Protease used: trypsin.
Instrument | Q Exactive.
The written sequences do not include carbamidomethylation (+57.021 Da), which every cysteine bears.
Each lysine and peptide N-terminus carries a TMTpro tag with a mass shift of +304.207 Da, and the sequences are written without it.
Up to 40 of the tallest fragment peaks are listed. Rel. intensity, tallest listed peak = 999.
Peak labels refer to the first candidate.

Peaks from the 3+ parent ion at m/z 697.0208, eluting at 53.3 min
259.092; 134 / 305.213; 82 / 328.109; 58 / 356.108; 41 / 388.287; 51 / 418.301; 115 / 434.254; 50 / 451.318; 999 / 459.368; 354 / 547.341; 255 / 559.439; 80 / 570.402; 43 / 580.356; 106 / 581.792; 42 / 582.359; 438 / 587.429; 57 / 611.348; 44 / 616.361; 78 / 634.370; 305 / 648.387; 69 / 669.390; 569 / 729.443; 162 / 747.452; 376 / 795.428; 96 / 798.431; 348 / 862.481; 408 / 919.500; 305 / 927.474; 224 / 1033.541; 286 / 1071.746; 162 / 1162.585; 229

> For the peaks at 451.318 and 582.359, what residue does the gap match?
They sit 131.041 apart, and that matches methionine (M) (residue mass 131.040).

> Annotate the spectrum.
259.092 int(EE), 305.213 tag ion, 418.301 b1, 451.318 y1, 547.341 b2, 582.359 y2, 616.361 b3-H2O, 634.370 b3, 669.390 y3, 729.443 b4-H2O, 747.452 b4, 798.431 y4, 862.481 b5, 919.500 b6, 927.474 y5, 1033.541 b7, 1162.585 b8

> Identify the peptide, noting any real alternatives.
LESIDGNEEESMK - 90%

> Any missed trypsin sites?
The peptide contains none.

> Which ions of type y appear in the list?
y1, y2, y3, y4 and y5.